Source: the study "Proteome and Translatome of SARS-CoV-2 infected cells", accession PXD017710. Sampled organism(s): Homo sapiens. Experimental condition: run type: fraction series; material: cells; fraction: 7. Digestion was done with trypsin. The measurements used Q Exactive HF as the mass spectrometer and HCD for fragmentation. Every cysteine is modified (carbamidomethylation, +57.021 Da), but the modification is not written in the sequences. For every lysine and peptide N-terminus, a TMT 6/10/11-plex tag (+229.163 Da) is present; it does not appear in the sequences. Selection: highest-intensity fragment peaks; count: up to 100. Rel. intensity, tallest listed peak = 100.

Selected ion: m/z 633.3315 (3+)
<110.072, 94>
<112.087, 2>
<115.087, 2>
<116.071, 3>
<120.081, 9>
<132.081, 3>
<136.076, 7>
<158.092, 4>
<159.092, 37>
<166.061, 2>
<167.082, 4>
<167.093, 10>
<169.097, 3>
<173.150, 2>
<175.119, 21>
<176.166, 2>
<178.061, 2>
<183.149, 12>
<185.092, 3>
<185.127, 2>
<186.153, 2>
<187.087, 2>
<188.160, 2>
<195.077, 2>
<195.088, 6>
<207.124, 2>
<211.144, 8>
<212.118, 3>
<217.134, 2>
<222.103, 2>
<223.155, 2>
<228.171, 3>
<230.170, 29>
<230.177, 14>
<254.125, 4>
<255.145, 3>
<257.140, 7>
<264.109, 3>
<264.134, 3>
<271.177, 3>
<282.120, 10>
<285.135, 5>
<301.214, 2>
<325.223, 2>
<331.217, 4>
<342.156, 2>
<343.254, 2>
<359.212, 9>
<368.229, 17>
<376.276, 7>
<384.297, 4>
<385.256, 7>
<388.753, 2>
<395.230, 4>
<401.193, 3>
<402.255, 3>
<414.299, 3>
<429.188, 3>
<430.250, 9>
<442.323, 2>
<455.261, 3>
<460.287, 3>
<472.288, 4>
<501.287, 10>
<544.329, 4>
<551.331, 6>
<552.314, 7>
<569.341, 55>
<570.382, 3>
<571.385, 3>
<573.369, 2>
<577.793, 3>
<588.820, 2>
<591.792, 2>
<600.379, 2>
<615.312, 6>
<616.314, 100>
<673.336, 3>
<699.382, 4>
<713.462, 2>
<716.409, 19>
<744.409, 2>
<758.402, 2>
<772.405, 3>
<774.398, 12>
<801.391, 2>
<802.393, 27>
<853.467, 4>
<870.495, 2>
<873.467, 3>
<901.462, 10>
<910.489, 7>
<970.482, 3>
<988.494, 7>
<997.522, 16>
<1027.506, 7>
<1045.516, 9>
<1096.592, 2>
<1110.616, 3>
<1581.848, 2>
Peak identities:
175.119 → y1 +R
385.256 → y3 +PI
472.288 → y4 +S
569.341 → y5 +P
716.409 → y6 +F
853.467 → y7 +H
910.489 → y8 +G
997.522 → y9 +S
1096.592 → y10 +V
359.212 → b1 +E
430.250 → b2 +A
501.287 → b3 +A
616.314 → b4 +D
802.393 → b5 +W
901.462 → b6 +V
988.494 → b7 +S
1045.516 → b8 +G
591.792 → b9++ +H
158.092 → y1-NH3
271.177 → y2-NH3
368.229 → y3-NH3
455.261 → y4-NH3
551.331 → y5-H2O
552.314 → y5-NH3
699.382 → y6-NH3
970.482 → b7-H2O
1027.506 → b8-H2O
331.217 → a1
402.255 → a2
774.398 → a5
873.467 → a6
167.082 → internal PS-H2O
167.093 → internal GH-CO
183.149 → internal PI-CO
185.092 → internal PS
195.088 → internal GH
211.144 → internal PI
257.140 → internal HF-CO
264.109 → internal SGH-H2O
282.120 → internal SGH
285.135 → internal HF
342.156 → internal GHF
395.230 → internal PSPI
429.188 → internal SGHF
110.072 → imm. H
112.087 → imm. R-NH3
120.081 → imm. F
159.092 → imm. W
230.170 → whole tag
Candidates: {"EAADWVSGHFPSPIR": "99%"}
Modified residues: only the fixed ones; Elemental formula: C84[13C]4H129N22[15N]O24; Calculated mass: 1896.9685 Da; Share of listed intensity explained: 81%; Cleavages seen: 13 of 14; From protein: DNA polymerase delta catalytic subunit (POLD1, P28340); Protein positions: 777-791; Neutral mass: 1896.973 Da; Order not shown by the fragments: P13-I14